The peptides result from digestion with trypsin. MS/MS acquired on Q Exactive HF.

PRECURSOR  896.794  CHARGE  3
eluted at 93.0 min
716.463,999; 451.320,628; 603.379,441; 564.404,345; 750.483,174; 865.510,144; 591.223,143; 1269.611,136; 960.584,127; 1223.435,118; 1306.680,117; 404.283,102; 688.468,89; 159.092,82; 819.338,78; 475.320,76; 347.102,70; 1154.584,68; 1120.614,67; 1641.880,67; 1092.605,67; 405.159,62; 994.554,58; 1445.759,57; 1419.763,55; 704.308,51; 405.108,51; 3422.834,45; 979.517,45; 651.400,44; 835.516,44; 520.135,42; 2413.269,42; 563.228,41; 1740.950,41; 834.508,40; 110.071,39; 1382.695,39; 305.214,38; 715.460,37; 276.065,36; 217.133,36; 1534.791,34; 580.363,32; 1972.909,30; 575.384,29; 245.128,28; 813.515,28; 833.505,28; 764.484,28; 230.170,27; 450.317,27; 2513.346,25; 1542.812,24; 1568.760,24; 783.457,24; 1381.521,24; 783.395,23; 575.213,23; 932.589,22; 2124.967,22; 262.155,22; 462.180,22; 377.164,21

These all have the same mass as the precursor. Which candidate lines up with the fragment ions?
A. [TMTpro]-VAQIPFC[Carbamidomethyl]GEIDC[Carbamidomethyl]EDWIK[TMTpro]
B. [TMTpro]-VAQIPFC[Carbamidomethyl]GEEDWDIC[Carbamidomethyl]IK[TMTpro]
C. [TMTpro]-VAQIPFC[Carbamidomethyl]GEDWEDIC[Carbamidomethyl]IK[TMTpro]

Answer: A

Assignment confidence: very strong, 99%
Assignments:
immonium W: 159.092
internal PF-CO: 217.133
internal PF: 245.128
internal DC[Carbamidomethyl]: 276.065
tag ion: 305.214
internal C[Carbamidomethyl]GE: 347.102
b1: 404.283
internal DC[Carbamidomethyl]E: 405.108
internal PFC[Carbamidomethyl]: 405.159
y1: 451.320
internal PFC[Carbamidomethyl]G: 462.180
b2: 475.320
internal DC[Carbamidomethyl]ED: 520.135
y2: 564.404
a3: 575.384
internal PFC[Carbamidomethyl]GE: 591.223
b3: 603.379
a4: 688.468
internal PFC[Carbamidomethyl]GEI: 704.308
b4: 716.463
y3: 750.483
b5: 813.515
y4: 865.510
a6: 932.589
b6: 960.584
y5: 994.554
b7: 1120.614
y6: 1154.584
y7: 1269.611
b9: 1306.680
y8: 1382.695
b10: 1419.763
b11: 1534.791
y10: 1568.760
y13: 1972.909
b15: 2124.967